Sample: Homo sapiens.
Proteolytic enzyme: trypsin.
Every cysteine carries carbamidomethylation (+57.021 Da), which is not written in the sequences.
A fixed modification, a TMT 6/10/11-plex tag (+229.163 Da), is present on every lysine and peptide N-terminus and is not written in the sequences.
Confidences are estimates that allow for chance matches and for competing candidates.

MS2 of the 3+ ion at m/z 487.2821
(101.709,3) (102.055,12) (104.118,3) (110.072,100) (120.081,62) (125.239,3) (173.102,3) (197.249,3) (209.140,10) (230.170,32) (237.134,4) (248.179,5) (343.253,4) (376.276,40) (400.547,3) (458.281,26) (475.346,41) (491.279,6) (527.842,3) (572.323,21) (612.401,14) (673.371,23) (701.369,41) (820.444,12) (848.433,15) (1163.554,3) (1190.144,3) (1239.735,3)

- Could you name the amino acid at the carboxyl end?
  Residue: lysine (K).

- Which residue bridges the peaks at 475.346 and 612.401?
  Here the gap is 137.055, a match for histidine (H) with its residue mass of 137.059.

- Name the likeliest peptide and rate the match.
  LDNEFHVK - 99%

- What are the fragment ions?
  {"imm(H)": 110.072, "imm(F)": 120.081, "y(2)": 475.346, "b(4)": 701.369, "y(1)": 376.276, "tag ion": 230.170, "b(2)": 458.281, "a(4)": 673.371, "b(3)": 572.323, "b(5)": 848.433, "y(3)": 612.401, "a(5)": 820.444, "imm(E)": 102.055, "internal HV-CO": 209.140, "internal HV": 237.134, "b(1)": 343.253}

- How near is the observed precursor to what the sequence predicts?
  The error is +0.6 ppm relative to the theoretical m/z of 487.2818.

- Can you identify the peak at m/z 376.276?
  m/z 376.276 is labelled y(1), which refers to the last residue (K), charge 1+.

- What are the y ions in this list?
  y1, y2 and y3.

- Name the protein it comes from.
  Receptor-interacting serine/threonine-protein kinase 2 (RIPK2, O43353), residues 154 to 161.